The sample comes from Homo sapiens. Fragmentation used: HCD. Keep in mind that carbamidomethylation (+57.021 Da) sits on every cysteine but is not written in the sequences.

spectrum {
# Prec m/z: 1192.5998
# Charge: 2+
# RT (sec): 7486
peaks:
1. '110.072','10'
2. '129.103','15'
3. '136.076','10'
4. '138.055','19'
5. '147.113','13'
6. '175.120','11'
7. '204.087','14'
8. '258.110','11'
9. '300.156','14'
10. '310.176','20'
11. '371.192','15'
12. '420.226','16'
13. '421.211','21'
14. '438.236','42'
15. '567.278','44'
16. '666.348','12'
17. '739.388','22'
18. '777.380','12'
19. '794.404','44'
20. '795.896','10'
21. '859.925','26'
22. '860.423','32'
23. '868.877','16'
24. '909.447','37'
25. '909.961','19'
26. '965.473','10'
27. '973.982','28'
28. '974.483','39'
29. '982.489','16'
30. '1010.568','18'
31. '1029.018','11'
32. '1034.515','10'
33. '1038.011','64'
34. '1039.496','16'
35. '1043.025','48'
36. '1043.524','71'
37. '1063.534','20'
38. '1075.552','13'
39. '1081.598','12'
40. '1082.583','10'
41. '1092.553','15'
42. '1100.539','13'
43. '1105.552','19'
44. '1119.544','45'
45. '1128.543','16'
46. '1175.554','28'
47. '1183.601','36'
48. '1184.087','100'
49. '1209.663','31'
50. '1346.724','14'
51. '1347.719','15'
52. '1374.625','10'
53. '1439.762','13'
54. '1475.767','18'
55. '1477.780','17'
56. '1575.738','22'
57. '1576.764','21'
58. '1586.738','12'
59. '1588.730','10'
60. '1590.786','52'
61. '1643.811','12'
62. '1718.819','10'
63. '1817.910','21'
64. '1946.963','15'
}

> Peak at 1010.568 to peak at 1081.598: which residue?
The step is 71.030; alanine (A) has residue mass 71.037 and matches it.

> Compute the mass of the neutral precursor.
It comes to 2383.185 Da, via (m/z − 1.00728) × 2.

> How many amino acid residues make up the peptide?
The peptide is 20 residues long.

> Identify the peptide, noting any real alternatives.
LADALQELRAQHEDQVEQYK
Match probability: 0.99
Not ruled out: -

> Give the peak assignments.
110.07 imm H
129.10 y1-H2O
136.08 imm Y
147.11 y1
258.11 int(QE)
300.16 b3
310.18 y2
371.19 b4
420.23 y3-H2O
421.21 y3-NH3
438.24 y3
567.28 y4
666.35 y5
777.38 y6-NH3
794.40 y6
795.90 b14(2+)
859.93 b15(2+)
860.42 b15(2+)+i
965.47 b17-NH3(2+)
973.98 b17(2+)
974.48 b17(2+)+i
1010.57 b9
1029.02 b18-H2O(2+)
1034.52 y17-NH3(2+)
1038.01 b18(2+)
1043.03 y17(2+)
1043.52 y17(2+)+i
1081.60 b10
1100.54 y18(2+)
1119.54 b19(2+)
1183.60 p-H2O(2+)
1184.09 p-NH3(2+)
1209.66 b11
1346.72 b12
1347.72 b12+i
1374.63 y11
1475.77 b13
1590.79 b14
1643.81 y13
1817.91 b16
1946.96 b17

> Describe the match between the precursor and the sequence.
Calculated m/z: 1192.5957; error: +3.5 ppm.

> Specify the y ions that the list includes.
y1, y2, y3, y4, y5, y6, y11, y13, y17 and y18.